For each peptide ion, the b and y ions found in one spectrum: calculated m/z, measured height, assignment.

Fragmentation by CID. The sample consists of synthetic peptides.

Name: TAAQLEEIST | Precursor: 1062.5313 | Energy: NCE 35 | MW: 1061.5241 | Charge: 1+
372.188 2 "b4"
485.272 4 "b5"
578.267 2 "y5"
614.314 6 "b6"
691.351 3 "y6"
743.357 22 "b7"
819.409 2 "y7"
856.441 100 "b8"
890.447 4 "y8"
943.473 36 "b9"
961.484 2 "y9"
END

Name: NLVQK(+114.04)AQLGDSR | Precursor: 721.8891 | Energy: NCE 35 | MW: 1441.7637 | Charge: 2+
228.134 11 "b2"
262.151 59 "y2"
327.203 32 "b3"
377.178 9 "y3"
434.199 51 "y4"
455.261 5 "b4"
494.762 6 "y8++"
505.293 1 "b8++"
547.283 55 "y5"
558.791 20 "y9++"
591.317 2 "b10++"
608.326 100 "y10++"
664.868 63 "y11++"
675.342 47 "y6"
697.399 23 "b5"
746.379 83 "y7"
768.436 17 "b6"
896.495 22 "b7"
988.517 54 "y8"
1009.579 39 "b8"
1066.600 7 "b9"
1116.576 66 "y9"
1181.627 33 "b10"
1215.644 18 "y10"
1268.659 3 "b11"
END

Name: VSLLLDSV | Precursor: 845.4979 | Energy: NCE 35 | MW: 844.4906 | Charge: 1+
300.192 4 "b3"
320.145 1 "y3"
413.276 22 "b4"
433.229 6 "y4"
526.360 42 "b5"
546.313 16 "y5"
641.387 61 "b6"
659.397 16 "y6"
728.419 100 "b7"
746.429 12 "y7"
END

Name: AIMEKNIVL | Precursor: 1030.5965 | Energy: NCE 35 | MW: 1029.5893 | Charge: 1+
445.212 6 "b4"
573.307 8 "b5"
586.392 4 "y5"
687.349 14 "b6"
715.435 18 "y6"
800.433 74 "b7"
846.475 5 "y7"
899.502 100 "b8"
END

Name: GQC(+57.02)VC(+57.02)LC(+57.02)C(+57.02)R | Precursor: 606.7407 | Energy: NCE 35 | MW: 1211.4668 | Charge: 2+
175.119 3 "y1"
186.087 7 "b2"
304.636 3 "y4++"
335.150 11 "y2"
346.118 29 "b3"
434.185 3 "y6++"
445.186 18 "b4"
495.180 53 "y3"
514.201 97 "y7++"
578.230 29 "y8++"
718.301 21 "b6"
768.295 100 "y5"
867.363 46 "y6"
878.332 8 "b7"
1027.394 50 "y7"
1038.362 11 "b8"
END

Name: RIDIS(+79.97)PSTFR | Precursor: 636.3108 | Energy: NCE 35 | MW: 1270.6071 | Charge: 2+
270.192 7 "b2"
304.164 4 "y5++"
322.187 12 "y2"
333.155 2 "b5++"
381.681 4 "b6++"
385.219 100 "b3"
387.663 3 "y6++"
423.235 41 "y3"
425.197 1 "b7++"
444.205 2 "y7++"
498.303 36 "b4"
501.718 3 "y8++"
549.255 1 "b9++"
558.260 7 "y9++"
607.320 24 "y5"
665.302 2 "b5"
762.355 3 "b6"
774.318 18 "y6"
849.387 3 "b7"
887.402 44 "y7"
950.434 3 "b8"
1002.429 6 "y8"
1097.503 46 "b9"
1115.513 4 "y9"
END

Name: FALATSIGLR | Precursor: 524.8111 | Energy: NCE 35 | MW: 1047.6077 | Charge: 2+
175.119 6 "y1"
219.113 42 "b2"
288.203 12 "y2"
332.197 37 "b3"
345.224 39 "y3"
359.216 2 "y7++"
403.234 34 "b4"
415.758 20 "y8++"
451.277 4 "y9++"
458.309 30 "y4"
504.282 16 "b5"
545.341 41 "y5"
591.314 8 "b6"
646.388 100 "y6"
704.398 10 "b7"
717.425 79 "y7"
761.419 4 "b8"
830.509 82 "y8"
874.503 4 "b9"
901.547 5 "y9"
END